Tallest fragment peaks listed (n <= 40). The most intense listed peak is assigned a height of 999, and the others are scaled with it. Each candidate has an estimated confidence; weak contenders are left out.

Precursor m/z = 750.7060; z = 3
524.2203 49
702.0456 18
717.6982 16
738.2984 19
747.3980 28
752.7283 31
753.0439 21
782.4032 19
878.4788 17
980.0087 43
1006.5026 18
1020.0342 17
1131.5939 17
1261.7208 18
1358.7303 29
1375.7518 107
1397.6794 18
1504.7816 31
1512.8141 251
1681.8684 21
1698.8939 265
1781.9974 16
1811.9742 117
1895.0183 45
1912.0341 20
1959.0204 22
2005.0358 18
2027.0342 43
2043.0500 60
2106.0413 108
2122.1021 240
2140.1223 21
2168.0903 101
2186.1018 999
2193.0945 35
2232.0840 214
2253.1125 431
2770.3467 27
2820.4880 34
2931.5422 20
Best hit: GSM(ox)M(ox)LWHNLNYWQLLRR
How sure: 99%
PTMs: oxidation on M3 and oxidation on M4; Molecular formula: C101H152N30O25S2; Calculated monoisotopic mass: 2249.0986 Da; Mass error: -1.1 ppm; Share of listed intensity explained: 30%; Cleavages seen: 8 of 16; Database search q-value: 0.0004; Protein match: Peroxisomal carnitine O-octanoyltransferase (Crot, Q9DC50); Protein positions: 125-141; Species: Mus musculus; Observed mass: 2249.096 Da; Stretches of unproven order: L9-R17
Fragment annotation:
m/z 738.2984: b6
m/z 980.0087: y14(2+)
m/z 1131.5939: y8-NH3
m/z 1261.7208: y9
m/z 1358.7303: y10-NH3
m/z 1375.7518: y10
m/z 1512.8141: y11
m/z 1681.8684: y12-NH3
m/z 1698.8939: y12
m/z 1811.9742: y13
m/z 1895.0183: y14-CH4SO
m/z 1959.0204: y14
m/z 2106.0413: y15
m/z 2193.0945: y16

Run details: Origin (species): Mus musculus. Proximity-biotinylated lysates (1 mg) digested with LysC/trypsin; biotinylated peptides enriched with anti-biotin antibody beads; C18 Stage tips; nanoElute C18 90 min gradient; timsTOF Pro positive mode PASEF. Conditions of this sample: treatment: proximity-dependent biotinylation of Lima1 interactors; extract: anti-biotin antibody enrichment of biotinylated peptides. Cleavage enzyme: trypsin. The instrument in this experiment was timsTOF Pro. The software merged each recognised isotope cluster into one peak at charge 1.